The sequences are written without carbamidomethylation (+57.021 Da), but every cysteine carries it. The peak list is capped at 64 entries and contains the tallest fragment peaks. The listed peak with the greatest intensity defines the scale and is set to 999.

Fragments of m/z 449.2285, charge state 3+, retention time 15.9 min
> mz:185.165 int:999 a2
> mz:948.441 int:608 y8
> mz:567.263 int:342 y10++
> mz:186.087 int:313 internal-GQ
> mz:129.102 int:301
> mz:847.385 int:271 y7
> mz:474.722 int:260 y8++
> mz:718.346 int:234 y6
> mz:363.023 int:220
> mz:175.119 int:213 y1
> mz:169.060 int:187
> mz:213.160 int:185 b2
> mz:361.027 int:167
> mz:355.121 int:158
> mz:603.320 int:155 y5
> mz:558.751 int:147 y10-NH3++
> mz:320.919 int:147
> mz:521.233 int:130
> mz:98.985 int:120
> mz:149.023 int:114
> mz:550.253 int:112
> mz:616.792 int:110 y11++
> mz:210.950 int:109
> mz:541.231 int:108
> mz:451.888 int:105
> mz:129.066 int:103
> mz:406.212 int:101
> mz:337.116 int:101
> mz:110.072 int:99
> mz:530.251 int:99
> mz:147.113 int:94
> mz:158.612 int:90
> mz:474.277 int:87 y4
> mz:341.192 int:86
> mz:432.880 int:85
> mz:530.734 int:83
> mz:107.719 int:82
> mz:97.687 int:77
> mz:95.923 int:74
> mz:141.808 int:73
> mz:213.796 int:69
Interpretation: LVGQTEDENGKR (0.99)
Calculated mass: 1344.6634 Da | Error: +0.2 ppm | Share of listed intensity explained: 54% | Cleavages seen: 8 of 11 | Protein: Probable glycine dehydrogenase (decarboxylating) subunit 1 (gcvPA, A0ABN3ZAU8) | Protein positions: 295-306 | Precursor neutral mass: 1344.664 Da | Stretches of unproven order: G3-Q4, N9-K11

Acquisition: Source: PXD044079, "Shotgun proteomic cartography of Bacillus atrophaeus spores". The sample under study is from Bacillus atrophaeus ATCC 9372. Recorded for this sample: strain: ATCC 9372; material: spores; extract: SDS-PAGE single band, trypsin digest. Proteins were subjected to digestion with trypsin. What were the spectra measured on? Q Exactive HF.